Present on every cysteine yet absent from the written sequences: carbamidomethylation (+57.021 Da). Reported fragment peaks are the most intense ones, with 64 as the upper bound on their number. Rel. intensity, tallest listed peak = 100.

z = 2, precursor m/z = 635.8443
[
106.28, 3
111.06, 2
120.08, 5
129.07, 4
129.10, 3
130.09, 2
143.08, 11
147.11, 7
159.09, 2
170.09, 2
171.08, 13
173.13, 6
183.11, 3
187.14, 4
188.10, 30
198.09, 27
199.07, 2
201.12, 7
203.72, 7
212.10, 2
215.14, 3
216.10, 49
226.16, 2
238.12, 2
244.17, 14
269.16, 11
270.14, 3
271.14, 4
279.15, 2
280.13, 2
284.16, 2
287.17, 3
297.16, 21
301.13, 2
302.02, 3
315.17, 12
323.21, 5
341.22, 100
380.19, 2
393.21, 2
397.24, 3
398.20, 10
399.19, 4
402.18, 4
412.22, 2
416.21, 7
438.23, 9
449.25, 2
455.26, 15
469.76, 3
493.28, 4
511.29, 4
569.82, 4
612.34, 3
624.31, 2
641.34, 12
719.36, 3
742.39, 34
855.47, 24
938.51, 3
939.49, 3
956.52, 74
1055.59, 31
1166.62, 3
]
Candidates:
* NTVTLTWNPPK 0.99
Modifications: none
Formula: C58H91N15O17
Calculated monoisotopic mass: 1269.6717 Da
Error: +1.8 ppm
Intensity explained: 85%
Precursor neutral mass: 1269.674 Da
Order taken from the database: N1-T2
Annotated peaks:
147.11,y1
244.17,y2
341.22,y3
455.26,y4
641.34,y5
742.39,y6
855.47,y7
956.52,y8
1055.59,y9
216.10,b2
315.17,b3
416.21,b4
129.10,y1-H2O
130.09,y1-NH3
226.16,y2-H2O
323.21,y3-H2O
438.23,y4-NH3
624.31,y5-NH3
938.51,y8-H2O
939.49,y8-NH3
469.76,y8-H2O++
569.82,y10-H2O++
198.09,b2-H2O
199.07,b2-NH3
297.16,b3-H2O
398.20,b4-H2O
399.19,b4-NH3
511.29,b5-H2O
612.34,b6-H2O
188.10,a2
287.17,a3
173.13,int(TV-CO)
183.11,int(TV-H2O)
187.14,int(TL-CO)
201.12,int(TV)
212.10,int(NP)
215.14,int(TL)
301.13,int(WN)
402.18,int(TWN)
159.09,imm. W

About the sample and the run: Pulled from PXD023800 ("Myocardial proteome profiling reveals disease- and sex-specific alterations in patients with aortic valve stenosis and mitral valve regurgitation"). The analysed material came from Homo sapiens. Left ventricular myocardial biopsies from patients with aortic valve stenosis, mitral valve regurgitation and healthy donor hearts were profiled by label-free proteomics to find disease- and sex-specific protein changes. Individual samples were measured on an Orbitrap Fusion, and a pooled reference peptide mix from all groups was measured on a Q Exactive HF-X. Conditions of this sample: run type: pooled QC; method: Q Exactive HF-X, label-free data-dependent acquisition, unfractionated. Proteins were cut into peptides with trypsin. Fragmentation technique: HCD.